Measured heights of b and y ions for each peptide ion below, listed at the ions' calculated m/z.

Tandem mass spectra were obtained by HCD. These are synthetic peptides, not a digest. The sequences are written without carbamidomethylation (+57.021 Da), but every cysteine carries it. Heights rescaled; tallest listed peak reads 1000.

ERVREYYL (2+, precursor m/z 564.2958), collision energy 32
BEGIN PEAKS
132.102=277 = y_1
271.164=117 = b_4++
286.151=128 = b_2
295.165=351 = y_2
335.685=340 = b_5++
417.217=245 = b_6++
498.749=542 = b_7++
499.775=1000 = y_7++
743.372=74 = y_5
842.441=287 = y_6
END PEAKS

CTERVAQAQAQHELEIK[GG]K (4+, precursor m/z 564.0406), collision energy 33
BEGIN PEAKS
147.113=500 = y_1
262.086=140 = b_2
274.118=400 = b_4++
323.652=280 = b_5++
359.171=280 = b_6++
389.251=650 = y_2
423.200=490 = b_7++
458.719=130 = b_8++
502.335=390 = y_3
505.785=540 = y_7++
522.748=120 = b_9++
547.229=340 = b_4
558.267=120 = b_10++
605.333=680 = y_9++
621.678=130 = y_15+++
622.296=300 = b_11++
631.377=310 = y_4
646.298=370 = b_5
664.692=850 = y_16+++
669.362=310 = y_10++
698.375=730 = y_17+++
704.881=1000 = y_11++
717.335=710 = b_6
744.461=570 = y_5
755.347=140 = b_13++
768.910=160 = y_12++
845.393=230 = b_7
873.504=540 = y_6
876.410=240 = b_15++
916.431=180 = b_8
1010.563=430 = y_7
END PEAKS

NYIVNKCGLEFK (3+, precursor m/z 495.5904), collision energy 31
BEGIN PEAKS
147.113=566 = y_1
278.114=277 = b_2
294.181=434 = y_2
377.184=24 = y_6++
391.198=145 = b_3
423.224=72 = y_3
441.231=145 = y_7++
446.721=24 = b_7++
475.232=12 = b_8++
498.253=614 = y_8++
536.308=48 = y_4
547.787=1000 = y_9++
593.329=265 = y_5
604.329=603 = y_10++
669.829=48 = b_11++
685.860=96 = y_11++
753.360=361 = y_6
881.455=169 = y_7
995.498=241 = y_8
1094.566=60 = y_9
END PEAKS

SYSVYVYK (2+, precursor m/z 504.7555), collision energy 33
BEGIN PEAKS
147.113=310 = y_1
251.103=310 = b_2
310.176=740 = y_2
338.135=80 = b_3
409.245=280 = y_3
572.308=410 = y_4
671.376=160 = y_5
758.408=1000 = y_6
921.472=30 = y_7
END PEAKS

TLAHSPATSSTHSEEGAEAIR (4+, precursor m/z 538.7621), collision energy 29
BEGIN PEAKS
175.119=310 = y_1
180.124=30 = y_3++
215.139=390 = b_2
288.203=200 = y_2
304.164=90 = b_6++
339.682=140 = b_7++
359.240=660 = y_3
390.206=70 = b_8++
423.235=130 = b_4
488.283=750 = y_4
510.267=360 = b_5
548.260=90 = y_16+++
549.762=230 = y_10++
559.320=120 = y_5
596.291=40 = b_12++
600.286=210 = y_11++
616.341=360 = y_6
622.957=70 = y_18+++
643.802=440 = y_12++
646.636=550 = y_19+++
678.357=570 = b_7
684.331=140 = y_20+++
687.318=1000 = y_13++
704.329=130 = b_14++
737.842=900 = y_14++
745.384=220 = y_7
768.850=110 = b_15++
797.361=510 = b_16++
821.887=490 = y_16++
832.879=220 = b_17++
865.403=410 = y_17++
874.427=170 = y_8
933.932=30 = y_18++
961.458=320 = y_9
1098.517=70 = y_10
END PEAKS